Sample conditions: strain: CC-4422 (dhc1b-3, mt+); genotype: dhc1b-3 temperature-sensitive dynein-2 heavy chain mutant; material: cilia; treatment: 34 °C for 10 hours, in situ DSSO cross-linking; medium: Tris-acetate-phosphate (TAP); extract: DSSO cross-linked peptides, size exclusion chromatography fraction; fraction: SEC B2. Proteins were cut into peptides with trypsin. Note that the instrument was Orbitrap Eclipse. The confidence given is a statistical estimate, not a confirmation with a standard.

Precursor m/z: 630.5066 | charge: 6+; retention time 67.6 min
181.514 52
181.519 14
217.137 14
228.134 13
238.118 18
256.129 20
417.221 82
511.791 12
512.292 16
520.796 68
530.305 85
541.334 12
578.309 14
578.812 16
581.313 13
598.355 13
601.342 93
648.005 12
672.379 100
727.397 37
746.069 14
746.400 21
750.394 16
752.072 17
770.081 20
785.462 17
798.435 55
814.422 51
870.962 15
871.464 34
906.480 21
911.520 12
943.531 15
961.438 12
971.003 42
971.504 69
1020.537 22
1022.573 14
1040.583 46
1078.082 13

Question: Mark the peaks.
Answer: 672.379 y6, 601.342 y5, 530.305 y4, 417.221 y3, 971.504 b18++ iso1, 520.796 y10++, 798.435 b8, 814.422 b15++, 971.003 b18++, 727.397 b7, 1020.537 b19++, 906.480 b17++, 256.129 internal PGT, 238.118 internal PGT-H2O, 752.072 b21+++, 785.462 y7, 750.394 b14++, 512.292 y4-H2O, 578.812 y11++ iso1, 870.962 b16++, 943.531 y9, 1022.573 y10-H2O, 578.309 y11++, 598.355 b6, 228.134 internal NL, 511.791 y10-H2O++, 911.520 b9, 541.334 b5

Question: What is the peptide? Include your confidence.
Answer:
1. KVEALGEALEMKEAQLAEVLTAANLDPGTLAAINQR	0.99

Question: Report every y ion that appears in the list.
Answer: y3, y4, y5, y6, y7, y9, y10 and y11.

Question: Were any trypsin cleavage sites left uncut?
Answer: 2, on the C-terminal side of K1 and K12.

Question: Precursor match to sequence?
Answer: Computed m/z 630.5070, giving -0.6 ppm error.

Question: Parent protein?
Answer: Dynein regulatory complex subunit 4 (DRC4, Q7XJ96), residues 369 to 404; number of other genes with the same peptide: 1.